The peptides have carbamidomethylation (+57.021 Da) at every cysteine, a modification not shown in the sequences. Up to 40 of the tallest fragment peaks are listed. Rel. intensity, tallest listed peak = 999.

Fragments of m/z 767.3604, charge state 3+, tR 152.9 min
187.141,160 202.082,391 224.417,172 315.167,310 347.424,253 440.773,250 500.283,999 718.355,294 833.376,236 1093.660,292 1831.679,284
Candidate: SNIMTLLFQCMQDSMPEVR
Chance of being right: 90%
PTMs: only the fixed ones
Formula: C96H158N26O31S4
Theoretical neutral mass: 2299.0469 Da
Precursor error: +5.4 ppm
Matched intensity: 61%
Source protein: Transportin-2 (Tnpo2, Q99LG2)
Residues: 663-681
Organism: Mus musculus
Annotation:
500.283 → y4
202.082 → b2
315.167 → b3
718.355 → y6
833.376 → y7

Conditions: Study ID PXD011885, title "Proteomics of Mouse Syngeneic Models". Source organism: Mus musculus. Sample details: strain: 4T1; tumor type: breast cancer; extract: membrane-enriched fraction. Proteolysis was carried out with trypsin. Tandem mass spectra were obtained on Q Exactive by means of HCD fragmentation.